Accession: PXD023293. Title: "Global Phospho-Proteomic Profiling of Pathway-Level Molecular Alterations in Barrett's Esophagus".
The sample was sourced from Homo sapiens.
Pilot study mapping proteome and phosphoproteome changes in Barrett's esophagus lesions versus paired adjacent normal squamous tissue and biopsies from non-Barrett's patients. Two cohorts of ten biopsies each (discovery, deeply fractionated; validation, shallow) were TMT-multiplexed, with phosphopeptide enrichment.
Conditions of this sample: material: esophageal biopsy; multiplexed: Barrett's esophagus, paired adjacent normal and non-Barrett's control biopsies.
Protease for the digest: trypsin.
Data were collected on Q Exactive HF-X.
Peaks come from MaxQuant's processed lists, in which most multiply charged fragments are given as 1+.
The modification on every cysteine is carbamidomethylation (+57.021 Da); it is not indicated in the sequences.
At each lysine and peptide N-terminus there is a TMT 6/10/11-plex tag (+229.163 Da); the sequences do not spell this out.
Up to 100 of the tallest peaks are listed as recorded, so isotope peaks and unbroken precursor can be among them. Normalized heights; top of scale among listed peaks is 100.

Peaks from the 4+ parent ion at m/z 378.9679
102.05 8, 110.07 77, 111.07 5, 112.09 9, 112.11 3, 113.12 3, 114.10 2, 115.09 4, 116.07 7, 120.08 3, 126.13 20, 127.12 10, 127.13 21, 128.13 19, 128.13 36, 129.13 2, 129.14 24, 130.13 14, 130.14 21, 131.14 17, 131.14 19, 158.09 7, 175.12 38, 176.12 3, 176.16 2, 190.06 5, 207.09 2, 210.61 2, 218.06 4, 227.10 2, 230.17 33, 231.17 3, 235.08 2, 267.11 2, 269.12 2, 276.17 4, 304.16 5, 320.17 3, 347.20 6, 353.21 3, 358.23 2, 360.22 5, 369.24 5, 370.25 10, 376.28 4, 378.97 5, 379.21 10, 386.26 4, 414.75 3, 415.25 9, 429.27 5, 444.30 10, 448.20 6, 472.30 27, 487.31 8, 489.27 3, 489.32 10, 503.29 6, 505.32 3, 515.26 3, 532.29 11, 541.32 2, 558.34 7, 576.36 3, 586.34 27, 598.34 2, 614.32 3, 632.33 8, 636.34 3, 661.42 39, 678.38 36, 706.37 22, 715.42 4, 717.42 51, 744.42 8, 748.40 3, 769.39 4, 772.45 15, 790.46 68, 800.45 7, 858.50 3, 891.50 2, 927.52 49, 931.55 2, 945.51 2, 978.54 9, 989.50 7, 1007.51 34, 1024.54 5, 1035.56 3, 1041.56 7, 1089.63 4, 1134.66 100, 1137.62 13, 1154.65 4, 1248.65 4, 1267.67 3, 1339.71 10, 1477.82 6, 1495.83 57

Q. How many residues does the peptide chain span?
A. 8 residues.

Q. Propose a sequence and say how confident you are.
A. ELNHEKER
How sure: 99%
Also possible: nothing close

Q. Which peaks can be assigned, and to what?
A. 110.07 immonium H, 790.46 y4, 927.52 y5, 661.42 y3, 175.12 y1, 128.13 reporter, 230.17 intact tag, 586.34 b3, 472.30 b2, 129.14 reporter, 706.37 b4-NH3, 127.13 reporter, 130.14 reporter, 126.13 reporter, 131.14 reporter, 128.13 reporter, 131.14 reporter, 772.45 y4-H2O, 130.13 reporter, 1137.62 y7-NH3, 444.30 a2, 127.12 reporter, 112.09 immonium R-NH3, 487.31 internal EK, 102.05 immonium E, 158.09 y1-NH3, 558.34 a3, 1041.56 y6, 304.16 y2, 111.07 immonium H 13C, 378.97 precursor++++, 1024.54 y6-NH3, 1154.65 y7, 176.12 y1 13C, 231.17 intact tag 13C, 129.13 reporter, 267.11 internal HE

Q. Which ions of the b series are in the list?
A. b2 and b3.